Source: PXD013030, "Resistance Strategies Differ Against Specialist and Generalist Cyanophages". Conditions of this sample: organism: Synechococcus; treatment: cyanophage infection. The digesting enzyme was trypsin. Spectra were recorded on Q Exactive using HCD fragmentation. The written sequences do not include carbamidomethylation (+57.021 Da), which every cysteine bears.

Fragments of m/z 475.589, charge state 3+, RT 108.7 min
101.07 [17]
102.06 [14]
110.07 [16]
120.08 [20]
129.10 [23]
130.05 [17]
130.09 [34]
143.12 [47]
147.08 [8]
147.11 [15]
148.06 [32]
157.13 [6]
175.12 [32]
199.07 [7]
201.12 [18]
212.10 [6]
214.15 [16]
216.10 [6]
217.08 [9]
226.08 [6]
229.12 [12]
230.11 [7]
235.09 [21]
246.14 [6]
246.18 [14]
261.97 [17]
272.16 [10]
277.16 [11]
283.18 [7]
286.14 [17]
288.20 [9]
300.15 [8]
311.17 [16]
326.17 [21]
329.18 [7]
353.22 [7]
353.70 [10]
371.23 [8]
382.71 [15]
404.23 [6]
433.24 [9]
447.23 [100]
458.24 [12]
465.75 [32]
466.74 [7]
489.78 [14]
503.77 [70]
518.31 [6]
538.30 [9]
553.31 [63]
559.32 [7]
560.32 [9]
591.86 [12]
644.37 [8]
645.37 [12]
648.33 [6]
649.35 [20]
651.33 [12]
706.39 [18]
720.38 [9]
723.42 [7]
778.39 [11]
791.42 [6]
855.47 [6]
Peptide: RQQTHLELIASE
ID confidence: firm
PTMs: none | Monoisotopic mass: 1423.7419 Da | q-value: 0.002 | Order taken from the database: R1-H5
Peak assignments: 101.07 = Q immonium, 102.06 = E immonium, 110.07 = H immonium, 130.05 = y1-18, 148.06 = y1, 217.08 = y2-18, 235.09 = y2, 272.16 = int IAS, 326.17 = b5^2, 382.71 = b6^2, 447.23 = b7^2, 503.77 = b8^2, 560.32 = b9^2, 651.33 = b5